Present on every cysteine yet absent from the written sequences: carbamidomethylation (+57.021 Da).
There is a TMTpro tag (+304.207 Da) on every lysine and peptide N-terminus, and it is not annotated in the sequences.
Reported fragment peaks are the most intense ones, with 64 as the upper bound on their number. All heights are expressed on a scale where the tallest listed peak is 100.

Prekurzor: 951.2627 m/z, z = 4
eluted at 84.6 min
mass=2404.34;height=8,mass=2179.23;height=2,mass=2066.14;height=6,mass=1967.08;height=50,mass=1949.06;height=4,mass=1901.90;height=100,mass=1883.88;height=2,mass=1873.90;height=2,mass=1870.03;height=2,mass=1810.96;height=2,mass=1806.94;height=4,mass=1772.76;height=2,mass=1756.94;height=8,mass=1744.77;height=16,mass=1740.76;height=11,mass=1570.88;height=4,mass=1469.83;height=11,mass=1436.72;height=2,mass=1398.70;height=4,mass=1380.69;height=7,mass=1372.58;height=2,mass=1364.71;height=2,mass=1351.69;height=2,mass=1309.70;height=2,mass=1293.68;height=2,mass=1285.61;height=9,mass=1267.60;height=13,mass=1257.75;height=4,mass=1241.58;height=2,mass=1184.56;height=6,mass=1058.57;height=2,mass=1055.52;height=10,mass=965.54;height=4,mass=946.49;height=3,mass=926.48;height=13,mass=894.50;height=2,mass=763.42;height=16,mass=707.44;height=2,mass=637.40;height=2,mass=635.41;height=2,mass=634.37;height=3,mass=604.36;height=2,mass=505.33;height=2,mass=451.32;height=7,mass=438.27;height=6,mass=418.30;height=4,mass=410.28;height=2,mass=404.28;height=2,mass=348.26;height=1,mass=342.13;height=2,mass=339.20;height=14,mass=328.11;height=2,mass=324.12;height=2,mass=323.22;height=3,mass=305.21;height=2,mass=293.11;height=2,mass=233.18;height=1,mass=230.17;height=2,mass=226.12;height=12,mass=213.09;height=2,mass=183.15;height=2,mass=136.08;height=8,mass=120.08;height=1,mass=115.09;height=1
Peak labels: y1 = 451.32, y5 = 1257.75, y7 = 1469.83, y8 = 1570.88, y10 = 1756.94, y11 = 1870.03, y12 = 1967.08, y13 = 2066.14, y14 = 2179.23, y16 = 2404.34, b1 = 404.28, b2 = 505.33, b3 = 634.37, b4 = 763.42, b5 = 926.48, b6 = 1055.52, b7 = 1184.56, b8 = 1285.61, b9 = 1398.70, y12-H2O = 1949.06, b8-H2O = 1267.60, b9-H2O = 1380.69, internal-PD = 213.09, internal-PQ = 226.12, internal-EY = 293.11, internal-IPQ = 339.20, internal-PQLV = 438.27, imm. Y = 136.08, tag ion = 305.21
Call: VTEEYEETIPQLVPIGETPDKENMK
Confidence in the match: almost certain
Calculated mass: 3801.0216 Da
Explained intensity: 55%
Precursor neutral mass: 3801.022 Da

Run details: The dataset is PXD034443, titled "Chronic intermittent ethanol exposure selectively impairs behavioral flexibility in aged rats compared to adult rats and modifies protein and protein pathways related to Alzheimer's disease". Organism: Rattus norvegicus. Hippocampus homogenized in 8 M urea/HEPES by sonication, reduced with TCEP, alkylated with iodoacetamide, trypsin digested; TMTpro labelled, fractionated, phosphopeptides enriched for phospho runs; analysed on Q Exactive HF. Proteins were subjected to digestion with trypsin. Measurements were performed with Q Exactive HF as the instrument.